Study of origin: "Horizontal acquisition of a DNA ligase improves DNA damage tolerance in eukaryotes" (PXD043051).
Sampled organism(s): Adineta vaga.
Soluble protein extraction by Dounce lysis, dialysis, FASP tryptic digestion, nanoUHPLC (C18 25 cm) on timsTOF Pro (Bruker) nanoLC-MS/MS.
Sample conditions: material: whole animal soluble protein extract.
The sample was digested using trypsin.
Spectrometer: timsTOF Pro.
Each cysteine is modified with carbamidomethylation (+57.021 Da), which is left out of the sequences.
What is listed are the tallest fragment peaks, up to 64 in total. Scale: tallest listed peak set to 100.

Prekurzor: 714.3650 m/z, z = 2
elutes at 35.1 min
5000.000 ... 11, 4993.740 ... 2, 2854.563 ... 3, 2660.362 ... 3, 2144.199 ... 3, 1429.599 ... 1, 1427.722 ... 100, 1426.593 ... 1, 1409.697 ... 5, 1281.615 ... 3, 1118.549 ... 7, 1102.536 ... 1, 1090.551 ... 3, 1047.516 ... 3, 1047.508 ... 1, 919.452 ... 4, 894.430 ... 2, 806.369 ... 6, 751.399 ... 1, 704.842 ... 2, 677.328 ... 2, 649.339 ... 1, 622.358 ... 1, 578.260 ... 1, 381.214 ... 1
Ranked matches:
- ERYEREIAAYK 0.90
Elemental formula: C63H98N18O20 | Precursor mass error: -3.5 ppm | Bonds covered: 4 of 10 | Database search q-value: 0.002 | Precursor neutral mass: 1426.715 Da | Order not fixed by the main ion series: E1-E4, R5-A8
Matched peaks: {"381.21": "y3", "578.26": "b4", "1047.52": "b8", "1090.55": "a9", "1118.55": "b9", "1281.62": "b10", "1427.72": "p"}